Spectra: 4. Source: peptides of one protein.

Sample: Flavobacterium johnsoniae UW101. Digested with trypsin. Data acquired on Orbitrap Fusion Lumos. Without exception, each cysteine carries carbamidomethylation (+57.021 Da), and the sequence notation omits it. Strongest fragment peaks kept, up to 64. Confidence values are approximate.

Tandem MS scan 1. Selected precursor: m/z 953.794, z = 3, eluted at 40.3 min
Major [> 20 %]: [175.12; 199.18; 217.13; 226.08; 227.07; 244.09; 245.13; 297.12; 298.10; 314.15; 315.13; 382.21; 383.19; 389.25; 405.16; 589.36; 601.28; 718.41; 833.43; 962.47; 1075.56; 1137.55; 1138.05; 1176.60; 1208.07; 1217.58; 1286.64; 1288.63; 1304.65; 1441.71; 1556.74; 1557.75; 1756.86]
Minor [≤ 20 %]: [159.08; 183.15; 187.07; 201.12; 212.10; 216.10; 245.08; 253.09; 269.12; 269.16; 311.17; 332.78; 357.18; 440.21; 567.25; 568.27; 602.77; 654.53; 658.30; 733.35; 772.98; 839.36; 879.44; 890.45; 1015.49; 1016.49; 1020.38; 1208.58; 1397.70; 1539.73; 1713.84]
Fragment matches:
| m/z | ion |
|---|---|
| 175.12 | y1 |
| 389.25 | y3 |
| 589.36 | y5 |
| 718.41 | y6 |
| 833.43 | y7 |
| 962.47 | y8 |
| 1075.56 | y9 |
| 1176.60 | y10 |
| 1304.65 | y11 |
| 1441.71 | y12 |
| 1556.74 | y13 |
| 1756.86 | y15 |
| 1015.49 | y17++ |
| 1137.55 | y19++ |
| 244.09 | b2 |
| 315.13 | b3 |
| 1286.64 | y11-H2O |
| 1539.73 | y13-NH3 |
| 1208.07 | y21-NH3++ |
| 226.08 | b2-H2O |
| 227.07 | b2-NH3 |
| 297.12 | b3-H2O |
| 298.10 | b3-NH3 |
| 568.27 | b6-H2O |
| 216.10 | a2 |
| 159.08 | internal-GT |
| 187.07 | internal-DA |
| 201.12 | internal-TV |
| 217.13 | internal-PF-CO |
| 245.08 | internal-ED |
| 245.13 | internal-PF |
| 253.09 | internal-DH |
| 357.18 | internal-DALG |
| 405.16 | internal-PFC |
| 1138.05 | y19++ isotope |
| 1557.75 | y13 isotope |
Sequence: QDALGTPFCITVDHQTLEDETVTIR
How sure: 99%

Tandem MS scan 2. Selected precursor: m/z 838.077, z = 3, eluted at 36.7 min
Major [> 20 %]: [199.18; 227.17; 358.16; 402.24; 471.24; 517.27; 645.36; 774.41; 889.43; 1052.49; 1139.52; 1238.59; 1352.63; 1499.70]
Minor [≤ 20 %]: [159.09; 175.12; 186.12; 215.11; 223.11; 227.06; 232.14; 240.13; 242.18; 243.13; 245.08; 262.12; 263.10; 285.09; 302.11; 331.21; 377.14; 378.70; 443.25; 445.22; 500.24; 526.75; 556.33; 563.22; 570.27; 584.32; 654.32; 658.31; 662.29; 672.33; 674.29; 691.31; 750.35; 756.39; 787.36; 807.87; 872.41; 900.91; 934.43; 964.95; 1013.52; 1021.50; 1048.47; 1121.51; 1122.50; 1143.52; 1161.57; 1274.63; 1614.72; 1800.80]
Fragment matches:
| m/z | ion |
|---|---|
| 175.12 | y1 |
| 232.14 | y2 |
| 331.21 | y3 |
| 402.24 | y4 |
| 517.27 | y5 |
| 645.36 | y6 |
| 774.41 | y7 |
| 889.43 | y8 |
| 445.22 | y8++ |
| 1052.49 | y9 |
| 526.75 | y9++ |
| 1139.52 | y10 |
| 570.27 | y10++ |
| 1238.59 | y11 |
| 1352.63 | y12 |
| 1499.70 | y13 |
| 750.35 | y13++ |
| 1614.72 | y14 |
| 807.87 | y14++ |
| 1800.80 | y15 |
| 900.91 | y15++ |
| 964.95 | y16++ |
| 1021.50 | y17++ |
| 1143.52 | y19++ |
| 227.17 | b2 |
| 471.24 | b4 |
| 584.32 | b5 |
| 1013.52 | b8 |
| 1274.63 | b10 |
| 934.43 | b15++ |
| 215.11 | y2-NH3 |
| 500.24 | y5-NH3 |
| 756.39 | y7-H2O |
| 378.70 | y7-H2O++ |
| 872.41 | y8-NH3 |
| 1121.51 | y10-H2O |
| 1122.50 | y10-NH3 |
| 199.18 | a2 |
| 443.25 | a4 |
| 556.33 | a5 |
| 227.06 | internal-ED-H2O |
| 242.18 | internal-LK |
| 243.13 | internal-IE |
| 245.08 | internal-ED |
| 262.12 | internal-FN |
| 263.10 | internal-DF |
| 302.11 | internal-WD |
| 358.16 | internal-IED |
| 377.14 | internal-DFN |
| 563.22 | internal-WDFN |
| 159.09 | imm W |
Sequence: IIEDLKWDFNVSYDEKDAVGR
How sure: 99%

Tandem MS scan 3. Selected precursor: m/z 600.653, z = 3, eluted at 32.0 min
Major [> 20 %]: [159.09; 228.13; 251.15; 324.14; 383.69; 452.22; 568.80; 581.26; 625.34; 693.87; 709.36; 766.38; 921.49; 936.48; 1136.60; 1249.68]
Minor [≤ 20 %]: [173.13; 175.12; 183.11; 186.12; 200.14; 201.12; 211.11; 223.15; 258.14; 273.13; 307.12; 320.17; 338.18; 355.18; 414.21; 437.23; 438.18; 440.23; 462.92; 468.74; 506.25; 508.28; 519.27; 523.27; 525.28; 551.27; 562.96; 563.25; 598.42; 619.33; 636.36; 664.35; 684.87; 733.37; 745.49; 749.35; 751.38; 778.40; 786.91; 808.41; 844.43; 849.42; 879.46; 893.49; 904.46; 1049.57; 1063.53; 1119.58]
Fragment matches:
| m/z | ion |
|---|---|
| 175.12 | y1 |
| 338.18 | y2 |
| 452.22 | y3 |
| 581.26 | y4 |
| 709.36 | y5 |
| 355.18 | y5++ |
| 766.38 | y6 |
| 383.69 | y6++ |
| 879.46 | y7 |
| 440.23 | y7++ |
| 936.48 | y8 |
| 468.74 | y8++ |
| 1049.57 | y9 |
| 525.28 | y9++ |
| 1136.60 | y10 |
| 568.80 | y10++ |
| 1249.68 | y11 |
| 625.34 | y11++ |
| 693.87 | y12++ |
| 462.92 | y12+++ |
| 786.91 | y13++ |
| 562.96 | y14+++ |
| 228.13 | b2 |
| 414.21 | b3 |
| 551.27 | b4 |
| 664.35 | b5 |
| 751.38 | b6 |
| 921.49 | b8 |
| 320.17 | y2-H2O |
| 563.25 | y4-H2O |
| 749.35 | y6-NH3 |
| 684.87 | y12-H2O++ |
| 778.40 | y13-NH3++ |
| 211.11 | b2-NH3 |
| 733.37 | b6-H2O |
| 904.46 | b8-NH3 |
| 200.14 | a2 |
| 523.27 | a4 |
| 636.36 | a5 |
| 893.49 | a8 |
| 173.13 | internal-LS-CO |
| 183.11 | internal-LS-H2O |
| 186.12 | internal-GK |
| 201.12 | internal-LS |
| 223.15 | internal-HL-CO |
| 251.15 | internal-HL |
| 258.14 | internal-KE |
| 324.14 | internal-WH |
| 437.23 | internal-WHL |
| 438.18 | internal-NWH |
| 159.09 | imm W |
Sequence: LNWHLSLGLGKENYR
How sure: 99%

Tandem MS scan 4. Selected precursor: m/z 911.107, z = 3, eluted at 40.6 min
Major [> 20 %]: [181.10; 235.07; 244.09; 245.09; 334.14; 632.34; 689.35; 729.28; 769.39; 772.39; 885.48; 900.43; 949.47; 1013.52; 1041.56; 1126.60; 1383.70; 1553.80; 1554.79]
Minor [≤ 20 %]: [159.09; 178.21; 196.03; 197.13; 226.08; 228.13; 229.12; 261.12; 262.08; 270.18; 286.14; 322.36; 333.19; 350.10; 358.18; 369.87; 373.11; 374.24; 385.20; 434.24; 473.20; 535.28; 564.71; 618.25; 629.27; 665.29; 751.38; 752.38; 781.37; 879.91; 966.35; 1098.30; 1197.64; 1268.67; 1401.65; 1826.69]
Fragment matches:
| m/z | ion |
|---|---|
| 333.19 | y2 |
| 434.24 | y3 |
| 535.28 | y4 |
| 632.34 | y5 |
| 769.39 | y6 |
| 385.20 | y6++ |
| 900.43 | y7 |
| 1013.52 | y8 |
| 1126.60 | y9 |
| 1197.64 | y10 |
| 1268.67 | y11 |
| 1383.70 | y12 |
| 1553.80 | y14 |
| 235.07 | b2 |
| 334.14 | b3 |
| 966.35 | b8 |
| 751.38 | y6-H2O |
| 226.08 | internal-NE-H2O |
| 228.13 | internal-VQ |
| 229.12 | internal-LD |
| 244.09 | internal-NE |
| 262.08 | internal-M(+15.99)N |
| 270.18 | internal-IVG |
| 286.14 | internal-GLD |
| 159.09 | imm W |
| 1554.79 | y14 isotope |
Sequence: SM(+15.99)VQM(+15.99)NENIVGLDAAILMHPTTWK
How sure: 99%

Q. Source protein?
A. Glycine--tRNA ligase (glyQS, A5FLU2).

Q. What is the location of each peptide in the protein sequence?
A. SMVQMNENIVGLDAAILMHPTTWK (55-78), LNWHLSLGLGKENYR (291-305), IIEDLKWDFNVSYDEKDAVGR (432-452), QDALGTPFCITVDHQTLEDETVTIR (457-481).

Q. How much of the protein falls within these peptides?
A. 17%, that is 85 of 513 residues.